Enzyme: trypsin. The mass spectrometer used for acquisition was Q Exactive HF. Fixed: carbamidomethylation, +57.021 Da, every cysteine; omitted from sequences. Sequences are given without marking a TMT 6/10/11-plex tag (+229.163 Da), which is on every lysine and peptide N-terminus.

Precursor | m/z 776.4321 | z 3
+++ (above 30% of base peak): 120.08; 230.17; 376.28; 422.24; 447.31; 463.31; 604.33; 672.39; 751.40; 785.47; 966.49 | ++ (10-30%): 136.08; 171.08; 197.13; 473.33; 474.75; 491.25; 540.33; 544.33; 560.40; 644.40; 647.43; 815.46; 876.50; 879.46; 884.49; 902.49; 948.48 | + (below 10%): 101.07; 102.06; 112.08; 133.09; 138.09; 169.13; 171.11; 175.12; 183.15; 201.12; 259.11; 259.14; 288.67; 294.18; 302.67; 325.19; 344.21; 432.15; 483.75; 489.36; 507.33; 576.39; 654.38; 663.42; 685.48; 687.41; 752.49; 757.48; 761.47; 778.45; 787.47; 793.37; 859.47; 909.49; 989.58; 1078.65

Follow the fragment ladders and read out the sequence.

The precursor appears at m/z 776.4321 with charge 3+; its neutral mass is 2326.274 Da.

y-ion series, C-terminus onward, starting at 19.018 (water plus a proton):
y1 376.28: +357.26 = K(+229.16)
y2 447.31: +71.03 = A
y3 560.40: +113.09 = L/I
y4 647.43: +87.03 = S
y5 761.47: +114.04 = N
y6 876.50: +115.03 = D
y7 989.58: +113.08 = L/I
Between the last y ion and the whole peptide (MH+): 1337.70 = residues left unassigned

b ladder, read from the N-terminal end, beginning with a proton (1.007):
b2 491.25: +490.24 = a gap that could be C(+57.02) + T, or M(+15.99) + N, after taking off the terminal +229.16
b3 604.33: +113.08 = L/I
b4 751.40: +147.07 = F
b5 879.46: +128.06 = Q
b6 966.49: +87.03 = S

b 966.49 plus y 989.58 differs from the neutral mass plus two protons by 372.22 = residues left unassigned

The steps fix {490.24}LFQS{372.22}LDNSLAK, where a mass stands for residues that they leave open. I and L are not distinguished.

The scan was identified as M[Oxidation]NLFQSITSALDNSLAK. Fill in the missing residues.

The gap of 490.24 is [TMT6plex]-M[Oxidation]N, calculated 490.241.
The gap of 372.22 is ITSA, calculated 372.201.
The peptide's calculated mass is 2326.261 Da.

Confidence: 99%
Ions assigned:
* 376.28 = y1
* 447.31 = y2
* 560.40 = y3
* 647.43 = y4
* 761.47 = y5
* 876.50 = y6
* 989.58 = y7
* 491.25 = b2
* 604.33 = b3
* 751.40 = b4
* 879.46 = b5
* 966.49 = b6
* 859.47 = y6-NH3
* 672.39 = y11-H2O++
* 540.33 = b3-CH4SO
* 687.41 = b4-CH4SO
* 815.46 = b5-CH4SO
* 902.49 = b6-CH4SO
* 948.48 = b6-H2O
* 201.12 = int SI
* 101.07 = imm Q
* 120.08 = imm F
* 230.17 = cleaved tag
Another precursor seems to contribute: NLSQLPPVQIVMDSLSK (3+, m/z 776.46): y2 463.31, b3 544.33, y3 576.39, y4 663.42, y5 778.45, b5 785.47, y6 909.49, b8 1078.65